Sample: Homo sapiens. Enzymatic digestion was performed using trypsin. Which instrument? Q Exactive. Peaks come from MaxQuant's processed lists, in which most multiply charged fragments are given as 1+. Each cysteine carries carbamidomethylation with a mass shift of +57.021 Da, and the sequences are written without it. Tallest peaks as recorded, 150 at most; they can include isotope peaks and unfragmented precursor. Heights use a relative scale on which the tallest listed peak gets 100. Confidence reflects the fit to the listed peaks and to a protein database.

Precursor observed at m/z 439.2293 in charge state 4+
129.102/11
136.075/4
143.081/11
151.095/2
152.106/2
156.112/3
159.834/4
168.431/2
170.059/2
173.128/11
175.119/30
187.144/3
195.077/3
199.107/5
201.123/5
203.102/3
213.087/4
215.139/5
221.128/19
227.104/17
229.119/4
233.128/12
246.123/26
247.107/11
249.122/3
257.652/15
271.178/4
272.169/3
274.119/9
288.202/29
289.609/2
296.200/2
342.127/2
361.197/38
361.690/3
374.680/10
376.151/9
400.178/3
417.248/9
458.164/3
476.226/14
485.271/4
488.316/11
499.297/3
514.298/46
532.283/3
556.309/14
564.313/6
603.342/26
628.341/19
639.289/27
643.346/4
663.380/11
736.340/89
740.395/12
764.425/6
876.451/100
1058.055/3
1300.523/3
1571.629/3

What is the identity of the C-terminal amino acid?
Residue: arginine (R).

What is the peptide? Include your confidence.
KVEQAVETEPEPELR
Assignment confidence: 99%

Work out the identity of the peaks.
175.119 is y1 | 257.652 is y4^2 | 271.178 is y2-17 | 288.202 is y2 | 417.248 is y3 | 485.271 is b4 | 514.298 is y4 | 556.309 is b5 | 643.346 is y5 | 740.395 is y6

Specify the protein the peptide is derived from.
Apolipoprotein E (APOE, P02649), residues 19 to 33.

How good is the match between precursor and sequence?
The m/z should be 439.2296 in theory, so the error is -0.7 ppm.